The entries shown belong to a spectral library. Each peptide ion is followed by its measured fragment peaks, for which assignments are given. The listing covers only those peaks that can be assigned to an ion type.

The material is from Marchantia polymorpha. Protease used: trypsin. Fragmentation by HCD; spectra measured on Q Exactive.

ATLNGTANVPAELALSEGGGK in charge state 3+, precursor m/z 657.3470
102.06	31	imm. E
129.10	84	y1-H2O
147.11	49	y1
155.08	41	b2-H2O
173.09	48	b2
187.11	29	y2-NH3
268.17	35	b3-H2O
298.14	88	int PAE
318.18	77	y4
534.26	93	y6
564.80	28	y12++
647.34	100	y7
718.38	99	y8
842.43	62	b9
1031.54	29	y11
Estimated probability: 0.99

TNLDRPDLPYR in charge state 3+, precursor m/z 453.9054
112.09	5	imm. R-NH3
136.08	5	imm. Y
158.09	5	y1-NH3
175.12	30	y1
188.10	8	a2
198.09	6	b2-H2O
199.07	7	b2-NH3
213.09	5	int PD
216.10	39	b2
218.12	18	y3++
321.16	4	y2-NH3
338.18	11	y2
369.19	6	int DRP
380.70	4	y6++
385.22	6	int LDR
398.19	4	b7-NH3++
418.21	9	y3-NH3
435.24	49	y3
458.75	40	y7++
484.22	6	int DRPD
516.27	36	y8++
548.32	45	y4
572.81	100	y9++
621.32	48	y10-NH3++
629.83	50	y10++
663.34	4	y5
760.40	15	y6
795.37	14	b7-NH3
Estimated probability: 0.99

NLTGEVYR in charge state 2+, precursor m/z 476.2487
136.08	7	imm. Y
158.09	3	y1-NH3
175.12	15	y1
200.14	100	a2
211.11	5	b2-NH3
228.14	18	b2
288.12	4	int TGE
321.15	6	y2-NH3
329.19	4	b3
338.18	7	y2
437.25	14	y3
566.29	5	y4
623.32	43	y5
724.36	94	y6
Estimated probability: 0.99

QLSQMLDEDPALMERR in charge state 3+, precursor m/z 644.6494
101.07	13	a1
102.06	8	imm. E
166.11	5	y2++
173.13	5	int LS-CO
175.12	16	y1
198.09	5	int SQ-H2O
201.12	11	int LS
214.16	22	a2
216.10	13	int SQ
224.14	6	b2-H2O
225.12	5	b2-NH3
229.12	6	int LD
242.15	9	b2
311.17	5	b3-H2O
312.16	5	b3-NH3
329.18	6	b3
331.22	6	y2
436.74	100	y7++
440.21	7	b4-NH3
558.78	12	y9++
616.29	19	y10++
638.65	17	parent-H2O+++
672.83	19	y11++
738.36	19	y12++
793.87	6	y13-NH3++
802.38	4	y13++
845.90	24	y14++
872.48	9	y7
1042.45	6	b9-H2O
Estimated probability: 0.99

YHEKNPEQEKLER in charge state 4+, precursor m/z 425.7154
102.06	10	imm. E
110.07	36	imm. H
136.08	100	imm. Y
175.12	35	y1
199.11	15	int PE-CO
209.09	8	int PE-H2O
227.10	17	int PE
301.13	42	b2
304.16	17	y2
328.15	22	b5-NH3++
343.52	42	y8+++
384.95	7	y12++++
385.20	6	y12++++ 13C
392.72	17	y6-H2O++
393.22	20	y6-NH3++
417.25	44	y3
430.17	9	b3
457.24	22	y7-H2O++
512.93	11	y12+++
513.26	14	y12+++ 13C
514.77	62	y8++
545.34	12	y4
558.26	9	b4
674.38	11	y5
802.43	15	y6
931.49	9	y7
Estimated probability: 0.99